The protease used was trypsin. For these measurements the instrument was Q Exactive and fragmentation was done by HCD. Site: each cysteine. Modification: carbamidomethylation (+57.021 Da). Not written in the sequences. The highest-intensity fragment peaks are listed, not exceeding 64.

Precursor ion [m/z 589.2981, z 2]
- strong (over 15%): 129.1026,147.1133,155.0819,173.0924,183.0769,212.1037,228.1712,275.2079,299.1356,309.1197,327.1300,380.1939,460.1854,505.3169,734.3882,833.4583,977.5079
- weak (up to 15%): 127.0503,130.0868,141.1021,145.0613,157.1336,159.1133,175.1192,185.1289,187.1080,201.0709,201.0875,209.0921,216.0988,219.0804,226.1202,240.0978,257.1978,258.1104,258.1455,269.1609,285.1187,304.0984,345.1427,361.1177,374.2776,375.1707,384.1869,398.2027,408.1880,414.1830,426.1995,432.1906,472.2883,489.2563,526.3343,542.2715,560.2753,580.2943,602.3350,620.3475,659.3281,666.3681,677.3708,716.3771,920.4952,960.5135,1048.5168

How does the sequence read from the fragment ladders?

The precursor's neutral mass is 1176.582 Da, given m/z 589.2981 and charge 2+.

y ladder, read from the C-terminal end, beginning with water plus a proton (19.018):
y1 147.1133: +128.0955 = K
y2 275.2079: +128.0946 = K
y3 374.2776: +99.0697 = V
y4 505.3169: +131.0393 = M
y5 620.3475: +115.0306 = tentatively D
y6 677.3708: +57.0233 = G
y7 734.3882: +57.0174 = G
y8 833.4583: +99.0701 = V
y9 920.4952: +87.0369 = S
y10 977.5079: +57.0127 = G
Last y ion to MH+: 200.08 = a mass that would fit A + E

b series, read from the N-terminus, beginning at a proton (1.007):
b2 201.0875: +200.0802 = a mass that would fit A + E
b3 258.1104: +57.0229 = G
b4 345.1427: +87.0323 = S

Together the steps give <200.0802>GSVGG<115.0306>MVKK, with each open stretch written as its mass.

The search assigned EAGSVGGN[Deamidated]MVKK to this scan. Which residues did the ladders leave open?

- EA: calculated 200.080, observed 200.0802
- N[Deamidated]: calculated 115.027, observed 115.0306
The whole peptide comes to 1176.581 Da, against 1176.582 measured.

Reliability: 99%
Marked peaks:
internal GS-H2O: 127.0503
y1-H2O: 129.1026
y1-NH3: 130.0868
internal GS: 145.0613
y1: 147.1133
internal SV-CO: 159.1133
a2: 173.0924
b2-H2O: 183.0769
internal SV: 187.1080
b2: 201.0875
internal AGS: 216.0988
internal VK: 228.1712
b3-H2O: 240.0978
y2-H2O: 257.1978
b3: 258.1104
y2: 275.2079
internal GN[Deamidated]M: 304.0984
b4-H2O: 327.1300
b4: 345.1427
internal GGN[Deamidated]M: 361.1177
y3: 374.2776
b5-H2O: 426.1995
y10++: 489.2563
y4: 505.3169
precursor-H2O++: 580.2943
y5: 620.3475
y6: 677.3708
y7: 734.3882
y8: 833.4583
y9: 920.4952
y10: 977.5079